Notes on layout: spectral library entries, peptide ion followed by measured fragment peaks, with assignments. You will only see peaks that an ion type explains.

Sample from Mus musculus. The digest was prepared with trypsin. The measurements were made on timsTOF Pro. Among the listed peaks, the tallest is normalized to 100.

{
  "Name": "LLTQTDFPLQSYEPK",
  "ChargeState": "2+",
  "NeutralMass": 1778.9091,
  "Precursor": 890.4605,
  "mz": [961.495,1779.906,623.299,1324.631,777.380,1108.575,1535.729,672.356,751.353,819.431,438.270,654.341,801.423,456.279,244.167,881.937,825.400,446.187,944.455],
  "rel_int": [100,83,57,40,35,29,28,27,21,17,15,14,9,9,8,7,7,7,7],
  "ann": ["y(8)","precursor","y(5)","y(11)","y(13) 2+","y(9)","y(13)-H2O","b(6)","y(6)","b(7)","b(4)-H2O","b(6)-H2O","b(7)-H2O","b(4)","y(2)","precursor-NH3 2+","y(14)-NH3 2+","int(TQTD)","y(8)-NH3"]
}
ID confidence: 0.99